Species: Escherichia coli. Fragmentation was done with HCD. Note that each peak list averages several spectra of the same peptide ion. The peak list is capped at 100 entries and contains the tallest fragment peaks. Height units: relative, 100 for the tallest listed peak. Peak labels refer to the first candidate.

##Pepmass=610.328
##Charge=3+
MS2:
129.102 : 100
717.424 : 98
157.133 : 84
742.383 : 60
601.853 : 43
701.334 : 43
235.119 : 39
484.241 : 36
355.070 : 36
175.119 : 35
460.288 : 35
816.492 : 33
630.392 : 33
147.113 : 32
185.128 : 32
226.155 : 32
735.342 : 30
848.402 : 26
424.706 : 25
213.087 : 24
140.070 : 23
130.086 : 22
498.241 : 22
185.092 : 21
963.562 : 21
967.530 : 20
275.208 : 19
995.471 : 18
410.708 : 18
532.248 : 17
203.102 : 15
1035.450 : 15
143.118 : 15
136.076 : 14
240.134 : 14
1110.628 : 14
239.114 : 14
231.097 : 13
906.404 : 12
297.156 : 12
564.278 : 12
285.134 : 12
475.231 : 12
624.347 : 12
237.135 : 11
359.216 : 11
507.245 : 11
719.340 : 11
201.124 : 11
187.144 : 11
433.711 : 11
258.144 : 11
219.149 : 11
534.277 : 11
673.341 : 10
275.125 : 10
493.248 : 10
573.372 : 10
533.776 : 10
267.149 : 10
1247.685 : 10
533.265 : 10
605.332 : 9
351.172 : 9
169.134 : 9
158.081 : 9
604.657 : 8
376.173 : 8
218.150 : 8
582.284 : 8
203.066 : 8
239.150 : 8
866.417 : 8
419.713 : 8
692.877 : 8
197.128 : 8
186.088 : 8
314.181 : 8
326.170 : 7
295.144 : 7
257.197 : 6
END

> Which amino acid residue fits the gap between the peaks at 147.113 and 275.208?
Observed difference: 128.095. Matching residue: lysine (K). Residue mass: 128.095.

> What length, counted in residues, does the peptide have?
Peptide length = 16 residues.

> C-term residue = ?
K, lysine.

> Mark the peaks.
147.113 = y1; 275.208 = y2; 460.288 = y4; 573.372 = y5; 630.392 = y6; 717.424 = y7; 359.216 = y7++; 816.492 = y8; 963.562 = y9; 1110.628 = y10; 1247.685 = y11; 624.347 = y11++; 692.877 = y12++; 231.097 = b2; 582.284 = b5; 719.340 = b6; 866.417 = b7; 433.711 = b7++; 507.245 = b8++; 129.102 = y1-H2O; 130.086 = y1-NH3; 257.197 = y2-H2O; 213.087 = b2-H2O; 326.170 = b3-H2O; 564.278 = b5-H2O; 701.334 = b6-H2O; 351.172 = b6-H2O++; 848.402 = b7-H2O; 424.706 = b7-H2O++; 995.471 = b8-H2O; 498.241 = b8-H2O++; 203.102 = a2; 604.657 = parent-NH3+++; 240.134 = int(SGI-H2O); 258.144 = int(SGI); 314.181 = int(GQK); 376.173 = int(THH)

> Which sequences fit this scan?
  ETITHHFFVSGIGQKK 0.99

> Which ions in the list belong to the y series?
y1, y2, y4, y5, y6, y7, y8, y9, y10, y11 and y12.